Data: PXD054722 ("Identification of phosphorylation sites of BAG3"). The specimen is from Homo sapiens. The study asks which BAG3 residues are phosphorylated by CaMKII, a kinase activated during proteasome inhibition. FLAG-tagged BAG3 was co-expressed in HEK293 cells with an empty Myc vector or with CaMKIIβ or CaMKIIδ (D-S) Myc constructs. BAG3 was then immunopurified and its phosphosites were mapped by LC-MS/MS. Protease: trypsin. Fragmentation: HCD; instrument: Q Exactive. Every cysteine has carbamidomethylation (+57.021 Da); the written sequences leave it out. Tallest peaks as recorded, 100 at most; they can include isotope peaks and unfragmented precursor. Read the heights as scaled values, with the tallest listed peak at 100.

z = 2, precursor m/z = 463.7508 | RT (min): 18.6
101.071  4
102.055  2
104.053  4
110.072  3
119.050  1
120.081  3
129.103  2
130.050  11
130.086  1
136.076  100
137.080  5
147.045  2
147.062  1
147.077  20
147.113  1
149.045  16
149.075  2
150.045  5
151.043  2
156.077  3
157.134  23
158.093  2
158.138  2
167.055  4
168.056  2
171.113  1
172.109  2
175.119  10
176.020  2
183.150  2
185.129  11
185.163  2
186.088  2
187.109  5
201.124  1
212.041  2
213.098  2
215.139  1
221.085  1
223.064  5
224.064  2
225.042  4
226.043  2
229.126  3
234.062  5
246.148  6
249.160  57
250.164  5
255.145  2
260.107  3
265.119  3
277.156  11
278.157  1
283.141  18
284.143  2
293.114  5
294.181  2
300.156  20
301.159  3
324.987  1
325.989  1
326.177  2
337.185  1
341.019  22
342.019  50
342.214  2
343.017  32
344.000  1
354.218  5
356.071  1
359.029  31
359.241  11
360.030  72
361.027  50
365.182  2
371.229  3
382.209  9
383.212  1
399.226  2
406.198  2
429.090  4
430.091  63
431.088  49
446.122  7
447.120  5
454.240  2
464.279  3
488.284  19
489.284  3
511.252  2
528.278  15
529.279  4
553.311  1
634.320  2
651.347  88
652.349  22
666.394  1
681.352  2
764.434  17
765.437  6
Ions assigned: 101.071 -> Q immonium, 130.050 -> y1-17, 147.077 -> y1, 157.134 -> a2, 158.138 -> a2 iso1, 185.129 -> b2, 246.148 -> y2, 300.156 -> b3, 301.159 -> b3 iso1, 371.229 -> a4, 399.226 -> b4, 511.252 -> y5-17, 528.278 -> y5, 529.279 -> y5 iso1, 681.352 -> b7
Rank 1: AIDVPGQVQ [50%]; else anything else [50%]
Precursor neutral mass: 925.487 Da